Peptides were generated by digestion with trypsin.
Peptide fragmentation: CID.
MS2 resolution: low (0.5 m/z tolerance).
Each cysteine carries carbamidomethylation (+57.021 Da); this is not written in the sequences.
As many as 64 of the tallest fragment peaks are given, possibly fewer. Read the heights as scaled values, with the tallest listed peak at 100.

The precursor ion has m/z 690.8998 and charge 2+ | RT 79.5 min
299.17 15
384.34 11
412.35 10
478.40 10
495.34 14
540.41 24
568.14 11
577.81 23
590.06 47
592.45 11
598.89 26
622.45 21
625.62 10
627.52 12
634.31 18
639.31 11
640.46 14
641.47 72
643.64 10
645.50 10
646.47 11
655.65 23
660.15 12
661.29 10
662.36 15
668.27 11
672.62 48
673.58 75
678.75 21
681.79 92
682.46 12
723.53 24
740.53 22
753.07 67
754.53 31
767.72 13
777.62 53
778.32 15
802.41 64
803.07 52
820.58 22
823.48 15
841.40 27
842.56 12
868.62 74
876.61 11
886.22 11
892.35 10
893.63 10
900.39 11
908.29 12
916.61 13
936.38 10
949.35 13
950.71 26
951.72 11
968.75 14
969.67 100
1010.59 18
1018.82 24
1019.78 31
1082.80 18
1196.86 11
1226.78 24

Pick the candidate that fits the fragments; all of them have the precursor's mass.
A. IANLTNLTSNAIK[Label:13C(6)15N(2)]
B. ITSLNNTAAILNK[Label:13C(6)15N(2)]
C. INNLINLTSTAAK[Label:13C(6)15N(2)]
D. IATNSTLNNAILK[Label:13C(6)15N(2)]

IANLTNLTSNAIK[Label:13C(6)15N(2)], listed as A. Counting the matched b and y ions gives 15 for A, 6 for B, 5 for C and 4 for D.

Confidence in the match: 99%
Identified fragments:
540.41  y5+
641.47  y6+
754.53  y7+
868.62  y8+
969.67  y9+
1082.80  y10+
1196.86  y11+
598.89  y11++
299.17  b3+
412.35  b4+
627.52  b6+
740.53  b7+
1226.78  b12+
495.34  b5-H2O+
723.53  b7-NH3+
823.48  b8-H2O+
384.34  a4+
681.79  precursor-H2O++